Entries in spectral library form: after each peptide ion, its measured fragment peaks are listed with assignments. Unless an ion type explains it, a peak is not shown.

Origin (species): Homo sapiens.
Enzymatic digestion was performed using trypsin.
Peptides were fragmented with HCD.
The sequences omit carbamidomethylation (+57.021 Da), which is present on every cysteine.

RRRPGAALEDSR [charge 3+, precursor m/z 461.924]
(112.087, 32)(immonium R-NH3) (157.108, 18)(b2++) (158.092, 24)(y1-NH3+)
(175.119, 51)(y1+) (235.158, 33)(b3++) (244.140, 18)(y2-H2O+)
(245.124, 37)(y2-NH3+) (262.151, 999)(y2+) (377.178, 21)(y3+)
(455.919, 29)(p-H2O+++) (456.247, 368)(p-NH3+++) (495.782, 32)(b9-NH3++)
(504.295, 73)(b9++) (506.219, 15)(y4+) (536.281, 14)(y10++)
(552.804, 90)(b10-H2O++) (553.296, 396)(b10-NH3++) (561.809, 419)(b10++)
(605.820, 23)(y11-NH3++) (614.330, 27)(y11++) (619.303, 16)(y5+)
(690.340, 13)(y6+) (915.450, 42)(y9+)
Certainty: firm, 99%

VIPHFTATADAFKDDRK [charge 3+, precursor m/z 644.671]
(110.072, 705)(immonium H) (120.081, 353)(immonium F) (129.103, 342)(y1-H2O+)
(130.087, 36)(y1-NH3+) (145.097, 41)(internal TA-CO) (147.113, 34)(y1+)
(173.092, 39)(internal TA) (185.165, 386)(a2+) (207.124, 188)(internal PH-CO)
(235.119, 999)(internal PH) (257.140, 125)(internal HF-CO) (285.134, 169)(internal HF)
(303.214, 141)(y2+) (322.671, 37)(y5-NH3++) (359.156, 36)(internal KDD)
(382.186, 66)(internal PHF) (418.240, 340)(y3+) (440.237, 83)(y7++)
(497.752, 37)(y8++) (533.268, 267)(y4+) (541.604, 120)(y14+++)
(554.272, 69)(internal PHFTA) (583.794, 88)(y10++) (619.313, 74)(y11++)
(660.822, 40)(y12-H2O++) (661.365, 159)(y5+) (669.836, 123)(y12++)
(743.366, 135)(y13++) (808.429, 132)(y6+) (879.470, 168)(y7+)
(994.490, 91)(y8+) (1065.526, 80)(y9+) (1166.571, 82)(y10+)
(1237.615, 39)(y11+) (1338.646, 32)(y12+) (1485.725, 33)(y13+)
(1486.717, 35)(y13+ M+1)
Certainty: firm, 99%

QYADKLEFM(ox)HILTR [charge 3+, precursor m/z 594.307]
(110.072, 343)(immonium H) (120.081, 194)(immonium F) (136.076, 178)(immonium Y)
(158.092, 73)(y1-NH3+) (175.119, 332)(y1+) (223.155, 105)(internal HI-CO)
(243.133, 76)(internal LE) (244.129, 81)(internal DK) (251.150, 90)(internal HI)
(259.139, 98)(y2-NH3+) (264.134, 189)(a2+) (274.118, 220)(b2-H2O+)
(276.167, 219)(y2+) (320.200, 355)(y5++) (345.156, 99)(b3-H2O+)
(389.250, 909)(y3+) (428.250, 75)(internal ADKL) (435.252, 127)(y7-CH4SO++)
(460.181, 280)(b4-H2O+) (467.251, 84)(y7++) (502.335, 999)(y4+)
(588.634, 228)(p-NH3+++) (620.362, 143)(y10-CH4SO++) (639.393, 906)(y5+)
(652.366, 107)(y10++) (702.345, 111)(b6-NH3+) (713.396, 133)(y12-CH4SO++)
(722.431, 320)(y6-CH4SO+) (745.397, 79)(y12++) (786.429, 75)(y6+)
(831.391, 132)(b7-NH3+) (869.500, 302)(y7-CH4SO+) (933.495, 96)(y7+)
(978.456, 82)(b8-NH3+) (998.545, 231)(y8-CH4SO+) (1062.531, 148)(y8+)
(1111.625, 84)(y9-CH4SO+)
Certainty: firm, 99%

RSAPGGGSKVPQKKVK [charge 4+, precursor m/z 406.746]
(129.102, 850)(y1-H2O+) (130.086, 72)(y1-NH3+) (147.112, 93)(y1+)
(206.618, 80)(b4++) (216.132, 54)(internal SK) (226.118, 50)(internal PQ)
(228.170, 31)(y2-H2O+) (235.129, 48)(b5++) (244.139, 71)(b2+)
(246.180, 79)(y2+) (257.197, 31)(internal KK) (287.181, 328)(a3+)
(315.176, 999)(b3+) (354.213, 55)(internal PQK) (364.243, 44)(y6++)
(372.223, 31)(internal GSKV) (374.275, 50)(y3+) (402.491, 33)(p-NH3++++)
(402.739, 35)(p-NH3++++ M+1) (437.268, 39)(y13+++) (437.604, 56)(y13+++ M+1)
(440.242, 44)(b10-H2O++) (449.247, 56)(b10++) (469.251, 113)(b5+)
(482.306, 40)(internal PQKK) (526.271, 40)(b6+) (578.364, 115)(y11++)
(581.379, 73)(internal PQKKV) (597.871, 60)(y12-H2O++) (598.364, 33)(y12-NH3++)
(606.873, 239)(y12++) (727.480, 255)(y6+) (826.546, 46)(y7+)
Certainty: firm, 99%

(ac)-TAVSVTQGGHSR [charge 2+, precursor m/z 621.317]
(110.072, 57)(immonium H) (175.120, 136)(y1+) (187.108, 34)(a2+)
(197.093, 435)(b2-H2O+) (215.103, 172)(b2+) (240.133, 41)(internal AVS-H2O)
(258.144, 41)(internal AVS) (262.154, 35)(y2+) (286.177, 175)(a3+)
(314.172, 248)(b3+) (383.195, 341)(b4-H2O+) (401.203, 65)(b4+)
(421.219, 50)(y8++) (456.231, 56)(y4+) (464.735, 53)(y9++)
(482.263, 64)(b5-H2O+) (513.254, 245)(y5+) (514.264, 174)(y10++)
(549.789, 49)(y11++) (612.314, 61)(p-H2O++) (641.314, 206)(y6+)
(725.336, 44)(y7-NH3+) (742.362, 759)(y7+) (841.433, 340)(y8+)
(928.463, 999)(y9+) (1027.531, 48)(y10+)
Certainty: firm, 99%